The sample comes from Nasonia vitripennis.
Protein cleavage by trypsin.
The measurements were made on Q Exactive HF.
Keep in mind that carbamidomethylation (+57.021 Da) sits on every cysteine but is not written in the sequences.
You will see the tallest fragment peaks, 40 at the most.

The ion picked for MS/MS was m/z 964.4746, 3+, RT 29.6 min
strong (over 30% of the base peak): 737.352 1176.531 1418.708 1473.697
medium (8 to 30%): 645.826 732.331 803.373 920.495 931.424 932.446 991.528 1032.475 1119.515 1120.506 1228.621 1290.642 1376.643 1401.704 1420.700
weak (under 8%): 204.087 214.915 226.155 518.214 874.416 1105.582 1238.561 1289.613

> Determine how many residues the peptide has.
It has 28 residues.

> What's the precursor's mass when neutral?
In daltons, 2890.402, from (m/z − 1.00728) × 3.

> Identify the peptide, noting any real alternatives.
KPNPNQQLANNAQPSLGSTGAASNQNNR (confidence 99%)

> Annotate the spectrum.
m/z 226.155: b2
m/z 645.826: b12^2
m/z 732.331: y6
m/z 737.352: y15^2
m/z 803.373: y7
m/z 874.416: y8
m/z 920.495: b8
m/z 931.424: y9
m/z 991.528: b9
m/z 1032.475: y10
m/z 1105.582: b10
m/z 1119.515: y11
m/z 1176.531: y12
m/z 1289.613: y13
m/z 1290.642: b12
m/z 1376.643: y14
m/z 1418.708: b13
m/z 1473.697: y15

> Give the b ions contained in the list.
b2, b8, b9, b10, b12 and b13.

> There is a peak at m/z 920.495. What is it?
m/z 920.495 is b8: the first 8 residues (KPNPNQQL), charge 1+.

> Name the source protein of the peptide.
Uncharacterized protein (100121988, A0A7M7ISY5), residues 508 to 535.